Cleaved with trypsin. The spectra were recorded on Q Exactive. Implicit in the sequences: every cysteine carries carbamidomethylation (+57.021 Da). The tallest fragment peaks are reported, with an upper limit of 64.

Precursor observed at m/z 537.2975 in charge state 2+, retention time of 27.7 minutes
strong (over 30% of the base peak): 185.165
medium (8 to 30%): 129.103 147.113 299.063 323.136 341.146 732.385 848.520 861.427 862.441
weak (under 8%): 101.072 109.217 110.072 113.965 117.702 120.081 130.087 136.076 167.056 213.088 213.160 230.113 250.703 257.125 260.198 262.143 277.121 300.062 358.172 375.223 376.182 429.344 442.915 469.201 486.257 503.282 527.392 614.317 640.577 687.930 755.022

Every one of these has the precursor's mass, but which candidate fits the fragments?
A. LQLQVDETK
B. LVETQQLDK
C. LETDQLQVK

Select B (LVETQQLDK). Matches (b and y ions) = 1 for A, 7 for B and 1 for C.

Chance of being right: 99%
Ion assignments:
101.072  immonium Q
129.103  y1-H2O
130.087  y1-NH3
147.113  y1
185.165  a2
213.160  b2
230.113  int(TQ)
257.125  int(QQ)
262.143  y2
358.172  int(TQQ)
375.223  y3
486.257  y4-NH3
503.282  y4
614.317  y5-NH3
732.385  y6
861.427  y7